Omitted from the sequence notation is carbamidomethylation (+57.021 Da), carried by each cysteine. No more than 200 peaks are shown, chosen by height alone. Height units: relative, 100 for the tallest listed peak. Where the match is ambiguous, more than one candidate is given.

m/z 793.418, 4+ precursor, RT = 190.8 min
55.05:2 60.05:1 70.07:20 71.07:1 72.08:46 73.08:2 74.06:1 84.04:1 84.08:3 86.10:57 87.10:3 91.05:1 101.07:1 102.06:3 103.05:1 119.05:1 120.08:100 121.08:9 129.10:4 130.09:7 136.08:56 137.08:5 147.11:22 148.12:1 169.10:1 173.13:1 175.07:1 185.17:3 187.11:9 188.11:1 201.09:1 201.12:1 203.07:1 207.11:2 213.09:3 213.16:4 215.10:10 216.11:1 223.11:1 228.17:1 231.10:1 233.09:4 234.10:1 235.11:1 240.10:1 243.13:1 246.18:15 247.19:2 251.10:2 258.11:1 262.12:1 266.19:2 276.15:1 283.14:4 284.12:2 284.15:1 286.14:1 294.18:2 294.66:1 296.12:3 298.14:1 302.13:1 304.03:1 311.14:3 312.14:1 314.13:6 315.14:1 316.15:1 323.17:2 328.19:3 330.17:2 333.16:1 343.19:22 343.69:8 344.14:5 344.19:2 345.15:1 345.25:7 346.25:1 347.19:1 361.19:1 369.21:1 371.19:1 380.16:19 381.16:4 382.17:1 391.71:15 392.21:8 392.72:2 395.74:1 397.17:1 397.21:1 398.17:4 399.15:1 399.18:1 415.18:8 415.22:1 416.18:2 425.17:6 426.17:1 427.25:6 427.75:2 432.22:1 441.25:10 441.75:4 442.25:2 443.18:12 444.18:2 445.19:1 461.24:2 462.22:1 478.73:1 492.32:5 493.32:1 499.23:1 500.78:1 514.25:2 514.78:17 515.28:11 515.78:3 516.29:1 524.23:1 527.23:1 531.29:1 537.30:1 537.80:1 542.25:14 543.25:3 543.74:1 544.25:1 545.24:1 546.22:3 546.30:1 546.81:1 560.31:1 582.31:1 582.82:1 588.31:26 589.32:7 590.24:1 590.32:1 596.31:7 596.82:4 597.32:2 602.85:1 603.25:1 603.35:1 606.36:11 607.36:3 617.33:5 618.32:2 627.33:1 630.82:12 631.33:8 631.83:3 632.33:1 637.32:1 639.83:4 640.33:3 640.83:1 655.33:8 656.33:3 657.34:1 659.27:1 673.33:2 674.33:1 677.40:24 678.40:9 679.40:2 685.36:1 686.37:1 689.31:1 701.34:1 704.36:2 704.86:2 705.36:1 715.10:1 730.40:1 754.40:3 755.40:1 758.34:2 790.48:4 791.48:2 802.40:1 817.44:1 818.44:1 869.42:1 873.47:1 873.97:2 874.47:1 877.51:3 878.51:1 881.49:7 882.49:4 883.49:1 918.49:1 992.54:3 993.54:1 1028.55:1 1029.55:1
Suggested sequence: PPQPPAPPVFYSFPDTEVLVDSLANFVVK [confident]
Molecular formula: C152H224N32O42 | Explained intensity: 71% | Bonds covered: 17 of 28 | From protein: 6-phosphogluconolactonase (CNAG_01216, J9VKE5) | Species: Cryptococcus neoformans | Measured neutral mass: 3169.643 Da | Order not shown by the fragments: P1-Q3, P4-A6, P8-V9, Y11-F13, P14-V18
Fragment ions: 120.08: imm. F, 86.10: imm. L/I, 136.08: imm. Y, 72.08: imm. V, 588.31: b6, 677.40: y6, 147.11: y1, 70.07: imm. P, 380.16: FYS-H2O internal, 246.18: y2, 542.25: PDTEV internal, 443.18: PDTE internal, 606.36: y5, 441.25: PPVF internal, 121.08: imm. F+i, 678.40: y6+i, 655.33: PDTEVL internal, 589.32: b6+i, 881.49: b9, 130.09: y1-NH3, 345.25: y3, 314.13: PDT internal, 492.32: y4, 137.08: imm. Y+i, 213.16: VL internal, 233.09: YS-H2O internal, 882.49: b9+i, 381.16: FYS-H2O internal+i, 283.14: FY-CO internal, 398.17: FYS internal, 129.10: y1-H2O, 790.48: y7, 543.25: PDTEV internal+i, 102.06: imm. E, 328.19: LVD internal, 185.17: VL-CO internal, 296.12: PDT-H2O internal, 311.14: FY internal, 213.09: PD internal, 607.36: y5+i, 84.08: imm. K-NH3, 656.33: PDTEVL internal+i, 87.10: imm. L/I+i, 992.54: y9, 877.51: y8, 323.17: b3, 444.18: PDTE internal+i, 294.18: PPV internal, 284.12: VDS-H2O internal, 207.11: SF-CO internal, 251.10: YS internal, 442.25: PPVF internal+i, 330.17: TEV internal, 791.48: y7+i, 679.40: y6+2i, 73.08: imm. V+i, 873.97: y16^2+i, 247.19: y2+i, 432.22: ANFV internal, 590.32: b6+2i, 201.12: SL internal, 537.30: y10-H2O^2, 235.11: SF internal, 346.25: y3+i, 60.05: imm. S, 1028.55: b10, 173.13: y3^2, 148.12: y1+i, 873.47: y16^2, 333.16: ANF internal, 231.10: TE internal, 993.54: y9+i, 298.14: DSL-H2O internal, 685.36: b7, 546.30: y10^2, 302.13: VDS internal, 493.32: y4+i, 1029.55: b10+i, 878.51: y8+i, 395.74: y7^2, 361.19: NFV internal, 223.11: YS-CO internal, 602.85: y11^2, 883.49: b9+2i, 603.35: y11^2+i, 101.07: imm. Q, 203.07: DS internal, 874.47: y16^2+2i, 84.04: imm. E-H2O, 657.34: PDTEVL internal+2i, 544.25: PDTEV internal+2i, 228.17: y2-H2O, 399.18: FYS internal+i, 71.07: imm. P+i, 546.81: y10^2+i, 284.15: FY-CO internal+i, 74.06: y1^2, 175.07: DS-CO internal, 169.10: PA internal, 415.22: LVDS internal, 686.37: b7+i, 316.15: DSL internal, 262.12: NF internal, 537.80: y10-H2O^2+i, 382.17: FYS-H2O internal+2i, 445.19: PDTE internal+2i, 315.14: PDT internal+i, 234.10: YS-H2O internal+i, 312.14: FY internal+i
Probably mixed in: DVEAMGDFLLEQLTSLGVNAEK, charge 3, m/z 793.73; its peaks: 215.10: b2, 276.15: y2, 344.14: b3, 347.19: y3, 415.18: b4, 461.24: y4, 546.22: b5, 560.31: y5, 603.25: b6, 617.33: y6, 730.40: y7, 817.44: y8, 918.49: y9

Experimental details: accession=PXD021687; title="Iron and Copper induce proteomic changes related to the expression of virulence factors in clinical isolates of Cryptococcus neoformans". The sample is from Cryptococcus neoformans VNI. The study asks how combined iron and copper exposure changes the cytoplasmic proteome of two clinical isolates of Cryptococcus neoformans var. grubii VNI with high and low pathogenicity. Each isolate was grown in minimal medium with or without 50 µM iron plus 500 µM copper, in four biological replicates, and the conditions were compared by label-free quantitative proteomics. Sample conditions: strain: clinical isolate 2807 (VNI); material: cytoplasmic protein extract of yeast cells; medium: minimal medium. The proteins were cleaved with trypsin. Note that the instrument was Q Exactive HF.